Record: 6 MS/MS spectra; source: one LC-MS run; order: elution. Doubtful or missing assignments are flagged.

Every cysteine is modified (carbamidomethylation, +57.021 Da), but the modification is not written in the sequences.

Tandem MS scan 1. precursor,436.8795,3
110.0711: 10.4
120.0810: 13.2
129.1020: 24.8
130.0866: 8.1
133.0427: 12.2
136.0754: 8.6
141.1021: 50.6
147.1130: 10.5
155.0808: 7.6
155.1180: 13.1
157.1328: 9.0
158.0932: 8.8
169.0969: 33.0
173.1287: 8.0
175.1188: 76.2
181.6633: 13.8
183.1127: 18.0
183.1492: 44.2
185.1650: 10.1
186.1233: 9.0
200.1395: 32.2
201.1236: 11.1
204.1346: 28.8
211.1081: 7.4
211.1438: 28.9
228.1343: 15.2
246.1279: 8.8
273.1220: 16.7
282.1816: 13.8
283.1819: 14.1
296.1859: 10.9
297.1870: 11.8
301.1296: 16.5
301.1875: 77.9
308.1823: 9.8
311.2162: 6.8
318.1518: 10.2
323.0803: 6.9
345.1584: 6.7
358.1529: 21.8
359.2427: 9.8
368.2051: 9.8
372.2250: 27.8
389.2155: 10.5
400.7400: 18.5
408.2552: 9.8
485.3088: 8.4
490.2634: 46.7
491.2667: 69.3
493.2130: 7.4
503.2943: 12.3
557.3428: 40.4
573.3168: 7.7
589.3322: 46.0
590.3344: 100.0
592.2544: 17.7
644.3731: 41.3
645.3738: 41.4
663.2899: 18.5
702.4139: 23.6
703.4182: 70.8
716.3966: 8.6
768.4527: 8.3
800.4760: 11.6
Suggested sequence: YHGYAACLAPGK as its M+1 isotope
Confidence in the match: 99%
Mods: only the fixed ones
Fragment matches: y3 = 301.1875 | y2 = 204.1346 | y4 = 372.2250 | y1-H2O = 129.1020 | b3 = 358.1529 | b6 = 663.2899 | b5 = 592.2544 | b2 = 301.1296 | immonium C(cam) = 133.0427 | y1 = 147.1130 | immonium H = 110.0711 | y2-H2O = 186.1233 | immonium Y = 136.0754 | y5 = 485.3088 | y1-NH3 = 130.0866

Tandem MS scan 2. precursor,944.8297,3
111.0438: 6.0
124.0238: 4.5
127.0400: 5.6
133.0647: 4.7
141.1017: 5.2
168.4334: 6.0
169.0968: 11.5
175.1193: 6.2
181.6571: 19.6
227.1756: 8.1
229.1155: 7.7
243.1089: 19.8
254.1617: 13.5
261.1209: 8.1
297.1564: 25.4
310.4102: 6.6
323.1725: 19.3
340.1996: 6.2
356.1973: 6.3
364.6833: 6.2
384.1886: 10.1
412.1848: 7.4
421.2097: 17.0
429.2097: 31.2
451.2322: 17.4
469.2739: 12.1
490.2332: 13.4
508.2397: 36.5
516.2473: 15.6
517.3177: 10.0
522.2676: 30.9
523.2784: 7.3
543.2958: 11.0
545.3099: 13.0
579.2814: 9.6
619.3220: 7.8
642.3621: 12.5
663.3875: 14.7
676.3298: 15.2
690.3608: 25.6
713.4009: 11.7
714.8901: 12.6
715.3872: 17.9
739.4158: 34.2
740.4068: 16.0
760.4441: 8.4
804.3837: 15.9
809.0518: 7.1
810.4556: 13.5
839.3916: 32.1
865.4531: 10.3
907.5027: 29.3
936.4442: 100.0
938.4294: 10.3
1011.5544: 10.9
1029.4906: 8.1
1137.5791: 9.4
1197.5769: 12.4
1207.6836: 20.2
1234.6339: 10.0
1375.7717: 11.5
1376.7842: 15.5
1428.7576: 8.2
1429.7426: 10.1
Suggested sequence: ILNQPPPPPGPVPAPGPAQAPPPESPAQGG
Confidence in the match: 90%
Mods: none
Error: +2.3 ppm
Fragment matches: y10 = 936.4442 | int(PPPES) = 508.2397 | y9 = 839.3916 | y5 = 429.2097 | int(PGPAQA) = 522.2676 | int(PAQ) = 297.1564 | b12 = 1207.6836 | y3-H2O = 243.1089 | int(QPP) = 323.1725 | int(PGPAQ) = 451.2322 | int(PPPE) = 421.2097 | y6 = 516.2473 | b14+i = 1376.7842 | b6 = 663.3875 | int(PPPGPV) = 545.3099 | b4 = 469.2739 | b14 = 1375.7717 | int(PPPPPG) = 543.2958 | b10 = 1011.5544 | int(SPAQ) = 384.1886 | int(PPESPA) = 579.2814 | b7 = 760.4441 | y3 = 261.1209 | b2 = 227.1756 | y5-NH3 = 412.1848

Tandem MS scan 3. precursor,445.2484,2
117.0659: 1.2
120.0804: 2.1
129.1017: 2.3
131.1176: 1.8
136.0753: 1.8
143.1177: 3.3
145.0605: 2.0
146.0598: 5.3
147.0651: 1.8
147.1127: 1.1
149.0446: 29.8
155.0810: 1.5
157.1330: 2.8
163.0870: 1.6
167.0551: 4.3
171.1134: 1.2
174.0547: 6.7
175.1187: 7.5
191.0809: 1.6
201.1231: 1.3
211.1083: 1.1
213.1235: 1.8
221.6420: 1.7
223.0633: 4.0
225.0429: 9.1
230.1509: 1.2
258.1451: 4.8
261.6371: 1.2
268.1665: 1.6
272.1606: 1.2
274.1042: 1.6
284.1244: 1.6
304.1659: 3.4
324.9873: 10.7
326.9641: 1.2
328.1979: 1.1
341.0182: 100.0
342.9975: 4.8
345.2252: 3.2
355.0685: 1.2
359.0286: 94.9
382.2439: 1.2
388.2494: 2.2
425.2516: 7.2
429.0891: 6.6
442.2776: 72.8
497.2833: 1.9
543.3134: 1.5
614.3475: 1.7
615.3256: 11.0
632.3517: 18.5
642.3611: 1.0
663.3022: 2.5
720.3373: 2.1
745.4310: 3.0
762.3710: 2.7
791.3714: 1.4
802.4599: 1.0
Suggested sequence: SGLW[+3.9949]PGLR
Confidence in the match: 90%
Mods: oxidation to kynurenine on W4
Error: +0.6 ppm
Fragment matches: y4 = 442.2776 | y5 = 632.3517 | y5-NH3 = 615.3256 | y1 = 175.1187 | y4-NH3 = 425.2516 | b3 = 258.1451 | y3 = 345.2252 | y6 = 745.4310 | b2 = 145.0605 | y4(2+) = 221.6420 | int(PGL) = 268.1665 | a2 = 117.0659 | a3 = 230.1509 | y3-NH3 = 328.1979 | y7 = 802.4599

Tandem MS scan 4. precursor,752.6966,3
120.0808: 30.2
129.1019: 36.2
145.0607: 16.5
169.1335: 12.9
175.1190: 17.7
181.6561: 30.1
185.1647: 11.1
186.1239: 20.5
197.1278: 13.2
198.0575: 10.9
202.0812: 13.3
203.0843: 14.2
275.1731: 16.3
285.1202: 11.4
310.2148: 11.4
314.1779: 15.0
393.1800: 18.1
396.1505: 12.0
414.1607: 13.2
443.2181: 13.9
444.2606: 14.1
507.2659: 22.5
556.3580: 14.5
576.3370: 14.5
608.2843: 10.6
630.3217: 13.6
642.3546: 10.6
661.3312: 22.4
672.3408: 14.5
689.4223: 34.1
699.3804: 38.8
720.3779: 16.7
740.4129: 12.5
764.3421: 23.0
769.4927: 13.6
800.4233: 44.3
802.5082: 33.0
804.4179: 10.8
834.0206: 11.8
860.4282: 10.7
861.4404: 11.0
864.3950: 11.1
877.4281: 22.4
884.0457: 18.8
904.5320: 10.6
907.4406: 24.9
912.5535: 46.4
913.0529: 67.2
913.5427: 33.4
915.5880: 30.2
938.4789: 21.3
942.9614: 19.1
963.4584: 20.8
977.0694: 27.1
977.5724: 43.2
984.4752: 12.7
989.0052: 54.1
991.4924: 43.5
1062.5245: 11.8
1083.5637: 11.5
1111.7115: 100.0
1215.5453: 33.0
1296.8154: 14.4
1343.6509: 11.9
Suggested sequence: MM[+15.9949]TGVGRPQFSAVLECASAAR as its M+1 isotope
Confidence in the match: 70%
Other candidates: M[+15.9949]MTGVGRPQFSAVLECASAAR as its M+1 isotope (prob. 10%)
Positional isomers that this scan does not fully resolve.
Fragment matches (first sequence): y19(2+) = 989.0052 | immonium F = 120.0808 | y7 = 764.3421 | y8 = 877.4281 | y18(2+) = 938.4789 | y1 = 175.1190 | y20(2+) = 1062.5245 | y16(2+) = 860.4282

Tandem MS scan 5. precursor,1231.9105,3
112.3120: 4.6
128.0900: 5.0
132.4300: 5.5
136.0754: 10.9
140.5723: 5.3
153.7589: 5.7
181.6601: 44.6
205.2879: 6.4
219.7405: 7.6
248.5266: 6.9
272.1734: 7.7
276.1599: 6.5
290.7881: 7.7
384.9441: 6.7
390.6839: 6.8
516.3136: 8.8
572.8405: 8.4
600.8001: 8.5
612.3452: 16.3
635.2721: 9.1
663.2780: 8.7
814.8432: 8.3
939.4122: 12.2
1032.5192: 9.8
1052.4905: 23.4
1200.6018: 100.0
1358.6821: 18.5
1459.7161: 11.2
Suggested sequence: LPTIGDYYEPWTYDYENLTSAPAGDTFPTAAPR as its M+1 isotope
Confidence in the match: 60%
Fragment matches: y12 = 1200.6018 | b9 = 1052.4905 | y14 = 1358.6821 | y6 = 612.3452 | y15 = 1459.7161 | immonium Y = 136.0754 | y10 = 1032.5192 | int(PWTYD) = 663.2780 | y12(2+) = 600.8001 | y2 = 272.1734

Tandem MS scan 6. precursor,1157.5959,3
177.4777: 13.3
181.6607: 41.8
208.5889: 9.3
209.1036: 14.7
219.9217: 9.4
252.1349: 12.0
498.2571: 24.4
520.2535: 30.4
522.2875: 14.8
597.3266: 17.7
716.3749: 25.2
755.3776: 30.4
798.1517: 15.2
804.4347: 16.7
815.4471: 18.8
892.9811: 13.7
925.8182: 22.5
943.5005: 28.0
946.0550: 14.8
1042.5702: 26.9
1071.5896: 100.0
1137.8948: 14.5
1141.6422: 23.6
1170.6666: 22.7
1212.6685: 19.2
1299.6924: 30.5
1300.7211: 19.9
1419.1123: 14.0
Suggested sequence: HAPDVPVVQVVAGEDTGMPATVEVPVACVLDVAK as its M+1 isotope
Confidence in the match: 90%
Mods: only the fixed ones
Fragment matches: y10 = 1071.5896 | y12 = 1299.6924 | b5 = 520.2535 | b9 = 943.5005 | b10 = 1042.5702 | b7 = 716.3749 | int(PATVE) = 498.2571 | b11 = 1141.6422 | y11 = 1170.6666 | b12 = 1212.6685 | b8 = 815.4471 | int(PATVEV) = 597.3266 | y7 = 804.4347 | b2 = 209.1036

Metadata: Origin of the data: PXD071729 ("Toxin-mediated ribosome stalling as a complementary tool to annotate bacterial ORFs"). Organism: Mycobacterium tuberculosis H37Rv. Enzymatic digestion was performed using trypsin. Run on Orbitrap Eclipse.